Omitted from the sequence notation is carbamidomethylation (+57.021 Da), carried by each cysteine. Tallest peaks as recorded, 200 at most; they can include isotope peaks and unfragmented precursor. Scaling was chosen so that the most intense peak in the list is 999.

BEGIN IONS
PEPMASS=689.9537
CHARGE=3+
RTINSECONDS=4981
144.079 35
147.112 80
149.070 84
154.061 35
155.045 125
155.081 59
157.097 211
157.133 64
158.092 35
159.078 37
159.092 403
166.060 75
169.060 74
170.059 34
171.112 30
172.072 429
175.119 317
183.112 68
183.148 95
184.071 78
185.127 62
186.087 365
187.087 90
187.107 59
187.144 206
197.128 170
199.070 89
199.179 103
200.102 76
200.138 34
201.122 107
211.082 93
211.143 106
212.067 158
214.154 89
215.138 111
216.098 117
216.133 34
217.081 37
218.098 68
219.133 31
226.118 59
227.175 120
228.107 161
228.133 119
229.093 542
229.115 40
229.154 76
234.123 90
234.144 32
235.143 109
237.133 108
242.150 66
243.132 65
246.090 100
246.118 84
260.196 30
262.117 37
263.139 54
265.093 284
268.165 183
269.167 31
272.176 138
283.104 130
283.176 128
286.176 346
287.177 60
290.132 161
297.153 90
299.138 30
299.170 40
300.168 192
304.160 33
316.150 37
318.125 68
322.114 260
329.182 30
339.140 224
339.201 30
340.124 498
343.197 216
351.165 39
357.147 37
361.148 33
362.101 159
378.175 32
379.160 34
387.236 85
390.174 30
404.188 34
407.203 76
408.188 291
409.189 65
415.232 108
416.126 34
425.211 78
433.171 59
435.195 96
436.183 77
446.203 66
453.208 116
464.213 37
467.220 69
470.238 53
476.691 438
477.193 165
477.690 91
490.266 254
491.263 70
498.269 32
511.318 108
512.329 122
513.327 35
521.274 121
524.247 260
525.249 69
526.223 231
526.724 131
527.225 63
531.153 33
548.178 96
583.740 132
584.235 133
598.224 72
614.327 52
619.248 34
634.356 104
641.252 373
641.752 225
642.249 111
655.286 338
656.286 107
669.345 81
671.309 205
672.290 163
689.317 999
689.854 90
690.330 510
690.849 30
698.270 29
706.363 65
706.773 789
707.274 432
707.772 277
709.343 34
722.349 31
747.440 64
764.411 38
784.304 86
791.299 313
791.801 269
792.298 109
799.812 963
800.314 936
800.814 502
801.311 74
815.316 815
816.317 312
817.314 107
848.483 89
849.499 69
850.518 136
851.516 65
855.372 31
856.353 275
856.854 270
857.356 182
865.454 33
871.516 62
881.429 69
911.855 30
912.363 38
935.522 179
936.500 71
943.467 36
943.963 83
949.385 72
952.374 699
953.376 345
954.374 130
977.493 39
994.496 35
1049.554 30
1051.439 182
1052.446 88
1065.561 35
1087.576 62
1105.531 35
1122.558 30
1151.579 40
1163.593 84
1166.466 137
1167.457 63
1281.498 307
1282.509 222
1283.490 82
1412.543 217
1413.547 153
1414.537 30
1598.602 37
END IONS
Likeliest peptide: GNGQIWMDDVHCMGYER (0.99)
Mods: only the fixed ones
Monoisotopic mass: 2066.8397 Da
Mass error: -0.2 ppm
Matched intensity: 57%
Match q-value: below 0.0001
Ions assigned: 154.061 [b2-H2O+], 155.045 [b2-NH3+], 158.092 [y1-NH3+], 159.092 [imm. W], 172.072 [b2+], 175.119 [y1+], 186.087 [internal GQ], 211.082 [b3-H2O+], 212.067 [b3-NH3+], 214.154 [internal QI-CO], 229.093 [b3+], 237.133 [internal VH], 242.150 [internal QI], 272.176 [internal IW-CO], 290.132 [internal WM-CO], 299.170 [internal GQI], 300.168 [internal IW], 304.160 [y2+], 318.125 [internal WM], 339.140 [b4-H2O+], 340.124 [b4-NH3+], 362.101 [internal MDD], 453.208 [b5-NH3+], 467.220 [y3+], 470.238 [b5+], 476.691 [y7++], 477.193 [y7++ M+1], 524.247 [y4+], 525.249 [y4+ M+1], 526.223 [y8++], 526.724 [y8++ M+1], 527.225 [y8++ M+2], 548.178 [internal WMDD], 583.740 [y9++], 641.252 [y10++], 641.752 [y10++ M+1], 642.249 [y10++ M+2], 655.286 [y5+], 656.286 [y5+ M+1], 706.773 [y11++], 707.274 [y11++ M+1], 707.772 [y11++ M+2], 791.299 [y12-NH3++], 791.801 [y12-NH3++ M+1], 792.298 [y12-NH3++ M+2], 799.812 [y12++], 800.314 [y12++ M+1], 800.814 [y12++ M+2], 801.311 [y12++ M+3], 815.316 [y6+], 816.317 [y6+ M+1], 817.314 [y6+ M+2], 856.353 [y13++], 856.854 [y13++ M+1], 857.356 [y13++ M+2], 952.374 [y7+], 953.376 [y7+ M+1], 954.374 [y7+ M+2], 1051.439 [y8+], 1052.446 [y8+ M+1], 1166.466 [y9+], 1281.498 [y10+], 1282.509 [y10+ M+1], 1412.543 [y11+], 1413.547 [y11+ M+1], 1598.602 [y12+]

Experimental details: This sample is of Nematostella vectensis origin. Enzyme used for proteolysis: trypsin. Measured on Q Exactive (HCD).